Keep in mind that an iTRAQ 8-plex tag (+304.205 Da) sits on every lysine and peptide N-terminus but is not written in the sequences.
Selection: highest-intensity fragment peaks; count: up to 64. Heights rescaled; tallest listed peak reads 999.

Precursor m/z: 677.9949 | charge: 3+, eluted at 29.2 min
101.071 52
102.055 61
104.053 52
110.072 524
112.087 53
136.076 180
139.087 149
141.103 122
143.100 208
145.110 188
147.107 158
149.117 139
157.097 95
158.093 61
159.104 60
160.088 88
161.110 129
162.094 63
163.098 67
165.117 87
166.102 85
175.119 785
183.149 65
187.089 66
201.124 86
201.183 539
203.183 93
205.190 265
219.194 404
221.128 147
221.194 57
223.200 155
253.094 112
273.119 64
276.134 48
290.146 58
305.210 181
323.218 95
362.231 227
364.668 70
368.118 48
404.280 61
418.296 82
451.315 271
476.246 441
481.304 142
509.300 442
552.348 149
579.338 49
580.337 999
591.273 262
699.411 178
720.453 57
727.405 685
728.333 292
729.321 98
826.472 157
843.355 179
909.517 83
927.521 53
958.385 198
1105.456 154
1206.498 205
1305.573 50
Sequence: GFAFVTFDDHDSVDR
Confidence in the match: firm
Other candidates: none close
Elemental formula: C84[13C]7H130N23[15N]O29
Calculated monoisotopic mass: 2030.9641 Da
Mass error: -0.6 ppm
Matched intensity: 60%
Backbone bonds with an ion: 13 of 14
Taxon: Acanthochromis polyacanthus
Precursor neutral mass: 2030.963 Da
Fragment assignments: 175.12 is y_1 | 290.15 is y_2 | 476.25 is y_4 | 591.27 is y_5 | 728.33 is y_6 | 364.67 is y_6^2+ | 843.36 is y_7 | 958.39 is y_8 | 1105.46 is y_9 | 1206.50 is y_10 | 1305.57 is y_11 | 362.23 is b_1 | 509.30 is b_2 | 580.34 is b_3 | 727.41 is b_4 | 826.47 is b_5 | 927.52 is b_6 | 158.09 is y_1-NH3 | 273.12 is y_2-NH3 | 909.52 is b_6-H2O | 481.30 is a_2 | 552.35 is a_3 | 699.41 is a_4 | 201.12 is internal-VT | 253.09 is internal-DH | 368.12 is internal-DDH | 110.07 is immonium H | 112.09 is immonium R-NH3 | 305.21 is tag ion

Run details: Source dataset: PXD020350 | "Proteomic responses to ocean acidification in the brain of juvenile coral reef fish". Organism of origin: Acanthochromis polyacanthus. The sample: material: whole brain; time: juvenile, 5 weeks old; extract: protein, tryptic peptides, SCX fractionated; mixed channels: control and elevated CO2 (short-term, long-term, inter-generational) for sensitive and tolerant parental phenotypes. The protease here was trypsin. MS used: Q Exactive HF.